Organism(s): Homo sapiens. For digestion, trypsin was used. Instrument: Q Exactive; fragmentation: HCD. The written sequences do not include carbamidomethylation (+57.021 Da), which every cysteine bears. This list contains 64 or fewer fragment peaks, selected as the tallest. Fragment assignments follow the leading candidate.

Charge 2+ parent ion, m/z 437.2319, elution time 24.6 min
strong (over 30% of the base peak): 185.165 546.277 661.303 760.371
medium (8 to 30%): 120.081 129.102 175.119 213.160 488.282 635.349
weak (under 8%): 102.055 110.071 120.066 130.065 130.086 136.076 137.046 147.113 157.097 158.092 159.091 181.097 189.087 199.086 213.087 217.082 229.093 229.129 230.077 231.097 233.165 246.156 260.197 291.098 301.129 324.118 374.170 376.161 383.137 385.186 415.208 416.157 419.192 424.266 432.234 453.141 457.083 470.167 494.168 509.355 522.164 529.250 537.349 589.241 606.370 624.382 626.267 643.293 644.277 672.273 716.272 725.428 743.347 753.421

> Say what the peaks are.
661.30: y5
185.17: a2
546.28: y4
760.37: y6
175.12: y1
213.16: b2
159.09: imm(W)
644.28: y5-NH3
432.23: y3
246.16: y2
416.16: int. DNW
529.25: y4-NH3
415.21: y3-NH3
158.09: y1-NH3
230.08: int. DN
643.29: y5-H2O
229.13: y2-NH3
743.35: y6-NH3
301.13: int. NW

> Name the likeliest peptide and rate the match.
LVDNWAR, almost certain

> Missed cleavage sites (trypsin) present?
No, none.

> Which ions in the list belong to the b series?
b2.

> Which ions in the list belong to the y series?
y1, y2, y3, y4, y5 and y6.

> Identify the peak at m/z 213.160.
What appears at m/z 213.160 is b2, namely the first 2 residues (LV), charge 1+.